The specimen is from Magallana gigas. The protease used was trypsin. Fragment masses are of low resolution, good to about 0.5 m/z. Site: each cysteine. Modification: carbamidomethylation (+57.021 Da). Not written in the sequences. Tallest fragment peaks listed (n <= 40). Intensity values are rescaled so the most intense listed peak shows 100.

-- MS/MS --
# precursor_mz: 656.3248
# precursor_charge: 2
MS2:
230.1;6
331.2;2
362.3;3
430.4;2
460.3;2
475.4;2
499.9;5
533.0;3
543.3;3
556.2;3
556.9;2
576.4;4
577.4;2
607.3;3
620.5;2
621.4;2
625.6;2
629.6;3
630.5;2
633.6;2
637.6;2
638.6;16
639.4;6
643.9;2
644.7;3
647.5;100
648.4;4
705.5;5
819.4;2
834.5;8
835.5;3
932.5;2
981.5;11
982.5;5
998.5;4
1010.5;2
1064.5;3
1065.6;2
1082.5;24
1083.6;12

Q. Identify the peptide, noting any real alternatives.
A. TQTFEETINTK (0.99)

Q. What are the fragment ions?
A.
  647.5 prec-18^2
  1082.5 y9
  1083.6 y9 M+1
  981.5 y8
  834.5 y7
  230.1 b2
  705.5 y6
  982.5 y8 M+1
  576.4 y5
  835.5 y7 M+1
  362.3 y3
  607.3 b5
  475.4 y4
  331.2 b3
  460.3 b4-18
  932.5 b8-18
  577.4 y5 M+1
  819.4 b7-18